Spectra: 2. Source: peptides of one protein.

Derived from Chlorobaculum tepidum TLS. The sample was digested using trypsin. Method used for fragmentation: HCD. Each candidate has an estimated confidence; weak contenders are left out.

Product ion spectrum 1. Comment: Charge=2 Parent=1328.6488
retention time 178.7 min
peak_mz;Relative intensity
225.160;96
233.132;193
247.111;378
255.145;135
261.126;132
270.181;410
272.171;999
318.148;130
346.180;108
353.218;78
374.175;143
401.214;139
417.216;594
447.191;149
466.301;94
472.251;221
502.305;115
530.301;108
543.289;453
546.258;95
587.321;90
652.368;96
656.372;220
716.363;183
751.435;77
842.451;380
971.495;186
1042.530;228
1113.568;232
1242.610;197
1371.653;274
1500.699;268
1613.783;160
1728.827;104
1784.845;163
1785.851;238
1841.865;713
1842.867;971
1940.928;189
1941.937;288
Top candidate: AVVM[Oxidation]IGEVGGNLEEEAAEWLAAEPR
Reliability: 99%
Ion assignments: M[Oxidation]I-CO internal = 233.132, VM[Oxidation] internal = 247.111, y2-NH3 = 255.145, M[Oxidation]I internal = 261.126, b3 = 270.181, y2 = 272.171, M[Oxidation]IG internal = 318.148, VVM[Oxidation] internal = 346.180, b4-CH4SO = 353.218, y3 = 401.214, b4 = 417.216, M[Oxidation]IGE internal = 447.191, b5-CH4SO = 466.301, y4 = 472.251, a5 = 502.305, b5 = 530.301, y5 = 543.289, b6 = 587.321, b7-CH4SO = 652.368, y6 = 656.372, b7 = 716.363, b8-CH4SO = 751.435, y7 = 842.451, y8 = 971.495, y9 = 1042.530, y10 = 1113.568, y11 = 1242.610, y12 = 1371.653, y13 = 1500.699, y14 = 1613.783, y16 = 1784.845, y16+i = 1785.851, y17 = 1841.865, y17+i = 1842.867, y18 = 1940.928, y18+i = 1941.937

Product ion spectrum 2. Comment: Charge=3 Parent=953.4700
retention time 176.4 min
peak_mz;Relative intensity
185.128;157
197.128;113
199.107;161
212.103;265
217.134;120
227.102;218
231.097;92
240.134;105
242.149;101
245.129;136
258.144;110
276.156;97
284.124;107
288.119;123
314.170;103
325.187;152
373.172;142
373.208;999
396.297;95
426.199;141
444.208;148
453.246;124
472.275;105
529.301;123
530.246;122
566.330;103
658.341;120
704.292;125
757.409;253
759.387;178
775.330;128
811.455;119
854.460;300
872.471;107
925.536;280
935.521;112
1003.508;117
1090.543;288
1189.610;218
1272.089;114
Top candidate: ATEAAMEALESPNIQLVSMITEGVPEK
Reliability: 90%
Ion assignments: AL internal = 185.128, VP internal = 197.128, PE-CO internal = 199.107, PN internal = 212.103, PE internal = 227.102, TE internal = 231.097, IQ internal = 242.149, y2-H2O = 258.144, y2 = 276.156, b3-H2O = 284.124, TEG internal = 288.119, EAL internal = 314.170, PNI internal = 325.187, b4 = 373.172, y3 = 373.208, b5-H2O = 426.199, b5 = 444.208, PNIQ internal = 453.246, y4 = 472.275, y5 = 529.301, PNIQL internal = 566.330, y6 = 658.341, b7 = 704.292, y7 = 759.387, b8 = 775.330, y8-H2O = 854.460, y8 = 872.471, y9 = 1003.508, y10 = 1090.543, y11 = 1189.610

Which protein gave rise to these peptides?
Citrate lyase, subunit2 (CT1088, Q8KDG2).

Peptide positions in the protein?
ATEAAMEALESPNIQLVSMITEGVPEK (91-117), AVVMIGEVGGNLEEEAAEWLAAEPR (225-249).

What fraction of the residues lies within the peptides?
Residue count: 52 covered of 610 total (9%).